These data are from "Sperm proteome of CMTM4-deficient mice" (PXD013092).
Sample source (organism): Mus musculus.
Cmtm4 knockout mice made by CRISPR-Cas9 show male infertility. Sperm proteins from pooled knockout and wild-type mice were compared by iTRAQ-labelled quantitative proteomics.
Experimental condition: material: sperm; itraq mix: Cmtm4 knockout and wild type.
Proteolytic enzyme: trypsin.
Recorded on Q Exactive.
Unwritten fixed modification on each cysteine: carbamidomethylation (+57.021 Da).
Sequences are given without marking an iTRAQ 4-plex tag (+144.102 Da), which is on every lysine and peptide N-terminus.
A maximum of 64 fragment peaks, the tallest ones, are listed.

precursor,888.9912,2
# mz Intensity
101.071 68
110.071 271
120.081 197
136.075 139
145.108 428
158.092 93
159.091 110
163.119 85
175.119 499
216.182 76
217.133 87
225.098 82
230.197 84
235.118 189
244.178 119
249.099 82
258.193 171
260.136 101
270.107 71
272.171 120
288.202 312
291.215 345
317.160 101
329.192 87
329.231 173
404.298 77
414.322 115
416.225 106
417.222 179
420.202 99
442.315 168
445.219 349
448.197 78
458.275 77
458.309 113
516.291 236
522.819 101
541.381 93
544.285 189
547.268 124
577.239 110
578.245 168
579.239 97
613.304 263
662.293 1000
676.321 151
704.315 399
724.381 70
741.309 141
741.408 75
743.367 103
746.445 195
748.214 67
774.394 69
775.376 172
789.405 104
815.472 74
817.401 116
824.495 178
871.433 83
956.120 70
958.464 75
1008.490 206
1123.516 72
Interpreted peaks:
y1 +R	175.119
y6	871.433
y7 +H	1008.490
y8 +D	1123.516
b1 +L	258.193
b2 +A	329.231
b3 +L	442.315
b4 +V	541.381
y1-NH3	158.092
a1	230.197
a3	414.322
imm Q	101.071
imm H	110.071
imm Y	136.075
tag ion	145.108
Best candidate: LALVIDHEQYLYR
Chance of being right: 0.99
Elemental formula: C80[13C]3H129N20[15N]O22
Calculated mass: 1775.9692 Da
Precursor error: -0.8 ppm
Explained intensity: 26%
Bond coverage: 8 of 12
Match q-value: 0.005
Taxon: Mus musculus
Measured neutral mass: 1775.968 Da
Stretches of unproven order: E8-Y12